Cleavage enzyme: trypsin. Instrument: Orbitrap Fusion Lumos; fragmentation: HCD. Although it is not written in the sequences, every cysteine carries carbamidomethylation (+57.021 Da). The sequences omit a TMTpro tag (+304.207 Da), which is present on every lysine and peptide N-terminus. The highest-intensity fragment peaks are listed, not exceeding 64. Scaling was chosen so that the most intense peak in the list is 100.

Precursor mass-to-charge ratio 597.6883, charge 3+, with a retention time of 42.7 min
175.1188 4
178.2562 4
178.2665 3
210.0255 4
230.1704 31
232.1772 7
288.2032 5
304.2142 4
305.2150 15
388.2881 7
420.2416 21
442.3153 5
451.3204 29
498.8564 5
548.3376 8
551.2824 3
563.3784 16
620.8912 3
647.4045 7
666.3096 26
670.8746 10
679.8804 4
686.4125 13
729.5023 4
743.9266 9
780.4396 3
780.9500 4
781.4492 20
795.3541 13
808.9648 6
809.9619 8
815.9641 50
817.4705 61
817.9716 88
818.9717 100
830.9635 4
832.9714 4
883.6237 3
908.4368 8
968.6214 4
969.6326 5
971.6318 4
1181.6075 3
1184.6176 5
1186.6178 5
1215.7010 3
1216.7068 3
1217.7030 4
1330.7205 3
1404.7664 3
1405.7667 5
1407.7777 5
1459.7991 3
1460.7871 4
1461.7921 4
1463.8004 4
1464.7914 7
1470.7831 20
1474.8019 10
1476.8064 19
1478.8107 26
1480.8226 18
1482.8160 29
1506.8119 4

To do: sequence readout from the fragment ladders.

Precursor m/z 597.6883 at 3+ works out to 1790.043 Da neutral mass.

The b-ion series, read from the N-terminus, with a start of 1.007 (one proton):
b1 420.2416: +419.2343 = D with the terminal +304.21
b2 551.2824: +131.0408 = M
b3 666.3096: +115.0272 = D
b4 795.3541: +129.0445 = E
b5 908.4368: +113.0827 = L/I
The whole peptide (MH+ - H2O) lies 864.60 above the last b ion, matching perhaps K(+304.21) + K(+304.21)

Combined: DMDEL{864.60}. These steps give only the mass of each gap. Any L could be I.

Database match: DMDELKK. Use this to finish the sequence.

Gap 864.60 -> K[+304.2071]K[+304.2071] (864.604)
Its calculated mass is 1790.043 Da, and the precursor gives 1790.043.

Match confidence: 99%
Fragment annotation:
y1	451.3204
b3	666.3096
b1	420.2416
y4^2	563.3784
whole tag	305.2150
y6^2	686.4125
b4	795.3541
b6^2	670.8746
b5	908.4368
y3^2	498.8564
y2^2	442.3153
b2	551.2824
y2	883.6237
y5^2	620.8912